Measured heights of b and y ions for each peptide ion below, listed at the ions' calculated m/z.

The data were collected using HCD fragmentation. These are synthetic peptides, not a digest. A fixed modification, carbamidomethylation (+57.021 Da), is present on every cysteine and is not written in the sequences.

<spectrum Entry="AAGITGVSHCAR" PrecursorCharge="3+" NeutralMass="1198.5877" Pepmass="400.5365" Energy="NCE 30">
<mz>143.081 175.119 200.103 246.156 272.126 313.187 315.642 365.177 393.687 406.187 444.211 529.264 543.246 564.783 630.278 729.346 786.368 887.415</mz>
<relInt>38.70 18.70 11.90 7.43 15.01 1.72 31.67 12.15 33.37 25.63 78.66 18.04 39.04 3.01 100.00 17.49 60.45 58.98</relInt>
<assignment>"b2" "y1" "b3" "y2" "y4^2+" "b4" "y5^2+" "y6^2+" "y7^2+" "y3" "y8^2+" "y10^2+" "y4" "y11^2+" "y5" "y6" "y7" "y8"</assignment>
</spectrum>

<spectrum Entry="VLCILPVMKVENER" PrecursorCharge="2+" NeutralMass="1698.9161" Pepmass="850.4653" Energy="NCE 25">
<mz>175.119 373.190 486.274 551.290 599.359 607.832 744.389 1101.572 1214.656</mz>
<relInt>16.72 13.04 11.75 11.70 9.70 9.62 15.87 100.00 14.88</relInt>
<assignment>"y1" "b3" "b4" "y9^2+" "b5" "y10^2+" "y12^2+" "y9" "y10"</assignment>
</spectrum>

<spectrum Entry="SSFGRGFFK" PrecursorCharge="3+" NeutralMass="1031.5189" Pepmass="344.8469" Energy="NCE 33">
<mz>147.113 175.071 294.181 356.200 429.735 473.251 711.394 858.462</mz>
<relInt>100.00 25.51 26.90 31.74 29.44 10.68 54.35 8.83</relInt>
<assignment>"y1" "b2" "y2" "y6^2+" "y7^2+" "y8^2+" "y6" "y7"</assignment>
</spectrum>

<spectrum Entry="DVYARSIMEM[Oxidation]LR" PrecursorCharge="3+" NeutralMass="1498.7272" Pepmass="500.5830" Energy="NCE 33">
<mz>175.119 215.103 288.203 378.166 435.238 526.273 561.792 564.281 605.304 643.323 692.336 692.857 695.321 808.406 895.438 936.461 1122.576</mz>
<relInt>7.65 10.35 2.03 0.48 3.12 2.08 17.46 5.40 0.83 100.00 2.50 0.99 6.14 0.85 1.51 0.47 0.43</relInt>
<assignment>"y1" "b2" "y2" "b3" "y3" "y8^2+" "y9^2+" "y4" "b5" "y10^2+" "b6" "y11^2+" "y5" "y6" "y7" "b8" "y9"</assignment>
</spectrum>

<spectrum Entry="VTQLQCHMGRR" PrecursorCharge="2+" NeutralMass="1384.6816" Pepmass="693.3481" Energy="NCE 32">
<mz>175.119 329.182 442.266 593.290 643.814 656.341 944.430 1211.577</mz>
<relInt>100.00 39.79 13.05 24.45 47.49 22.71 13.99 51.76</relInt>
<assignment>"y1" "b3" "b4" "y9^2+" "y10^2+" "y5" "y7" "b10"</assignment>
</spectrum>

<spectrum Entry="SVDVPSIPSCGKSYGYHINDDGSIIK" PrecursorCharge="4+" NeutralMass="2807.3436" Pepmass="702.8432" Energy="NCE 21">
<mz>147.113 187.108 260.197 302.135 401.203 498.256 517.334 556.291 704.334 742.028 771.039 791.381 803.390 836.413 861.431 874.755 974.515 1055.997 1112.539 1156.055 1204.581</mz>
<relInt>0.50 16.64 0.22 30.69 16.13 0.42 0.67 0.57 5.11 1.68 2.25 0.38 100.00 5.49 1.15 22.17 0.40 5.31 0.35 0.29 0.46</relInt>
<assignment>"y1" "b2" "y2" "b3" "b4" "b5" "y5" "y10^2+" "y19^3+" "y20^3+" "y21^3+" "y14^2+" "y22^3+" "y23^3+" "y8" "y24^3+" "y9" "y19^2+" "y20^2+" "y21^2+" "y22^2+"</assignment>
</spectrum>

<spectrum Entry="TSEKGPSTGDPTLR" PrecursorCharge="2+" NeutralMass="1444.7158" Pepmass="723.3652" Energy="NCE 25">
<mz>175.119 318.130 446.225 486.303 503.246 564.804 629.325 658.352 672.841 759.400 788.378 943.484 960.427 1000.506 1128.601 1257.643 1271.611</mz>
<relInt>6.76 8.62 19.34 100.00 16.00 29.39 17.68 8.83 6.28 6.59 3.80 37.89 70.95 76.07 2.83 2.49 2.96</relInt>
<assignment>"y1" "b3" "b4" "y4" "b5" "y11^2+" "y12^2+" "y6" "y13^2+" "y7" "b8" "y9" "b10" "y10" "y11" "y12" "b13"</assignment>
</spectrum>

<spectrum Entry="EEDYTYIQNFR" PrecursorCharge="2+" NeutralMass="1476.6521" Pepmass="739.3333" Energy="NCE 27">
<mz>175.119 259.092 322.187 339.190 374.119 420.722 436.230 471.246 537.183 552.777 564.289 638.230 677.373 801.294 840.436 914.378 941.484 1104.547 1156.479 1219.574 1348.617</mz>
<relInt>7.64 15.75 10.93 0.37 21.91 1.23 28.30 2.21 5.53 1.41 79.00 5.78 84.23 3.63 100.00 1.40 89.40 21.84 0.28 33.01 0.62</relInt>
<assignment>"y1" "b2" "y2" "y5^2+" "b3" "y6^2+" "y3" "y7^2+" "b4" "y8^2+" "y4" "b5" "y5" "b6" "y6" "b7" "y7" "y8" "b9" "y9" "y10"</assignment>
</spectrum>

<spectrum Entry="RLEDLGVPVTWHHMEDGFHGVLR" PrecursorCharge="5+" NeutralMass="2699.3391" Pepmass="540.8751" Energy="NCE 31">
<mz>175.119 270.192 288.203 291.180 314.177 342.687 364.714 387.271 393.224 433.208 444.293 450.738 478.895 514.262 515.259 540.806 574.604 580.779 607.627 627.346 639.977 649.309 684.367 717.838 728.420 783.436 785.442 810.878 861.402 900.469 910.936 1029.511 1160.552 1297.611</mz>
<relInt>5.53 0.71 2.65 11.94 4.44 2.30 0.88 1.53 14.05 5.18 16.75 4.04 7.88 23.07 8.04 29.71 29.98 8.17 15.86 5.14 78.61 17.87 100.00 10.58 1.41 24.19 7.25 4.15 17.38 2.59 4.38 3.36 3.17 1.83</relInt>
<assignment>"y1" "b2" "y2" "y5^2+" "b5^2+" "b6^2+" "y6^2+" "y3" "y7^2+" "y11^3+" "y4" "y8^2+" "y12^3+" "b4" "y9^2+" "b10^2+" "y14^3+" "y10^2+" "y15^3+" "b5" "y16^3+" "y11^2+" "b6" "y12^2+" "y6" "b7" "y7" "y13^2+" "y14^2+" "y8" "y15^2+" "y9" "y10" "y11"</assignment>
</spectrum>

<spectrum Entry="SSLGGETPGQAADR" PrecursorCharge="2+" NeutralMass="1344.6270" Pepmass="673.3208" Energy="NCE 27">
<mz>175.119 345.177 357.680 432.220 531.241 586.289 632.289 714.353 815.401 944.443 1001.465 1058.486</mz>
<relInt>6.88 5.88 8.33 7.26 5.09 18.49 8.23 100.00 43.04 8.57 22.41 46.68</relInt>
<assignment>"y1" "b4" "y7^2+" "y4" "b6" "y12^2+" "b7" "y7" "y8" "y9" "y10" "y11"</assignment>
</spectrum>

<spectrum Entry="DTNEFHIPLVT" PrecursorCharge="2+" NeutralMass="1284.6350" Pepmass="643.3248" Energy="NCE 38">
<mz>110.071 120.066 217.082 219.134 331.125 372.651 429.193 429.271 460.167 477.719 542.355 607.236 679.414 744.295 857.379 954.432 1067.516</mz>
<relInt>21.46 45.26 10.92 21.91 3.42 1.80 2.37 5.63 15.97 3.19 0.97 13.31 0.84 100.00 87.35 14.23 19.80</relInt>
<assignment>"H immonium" "y1" "b2" "y2" "b3" "b6^2+" "b7^2+" "y4" "b4" "b8^2+" "y5" "b5" "y6" "b6" "b7" "b8" "b9"</assignment>
</spectrum>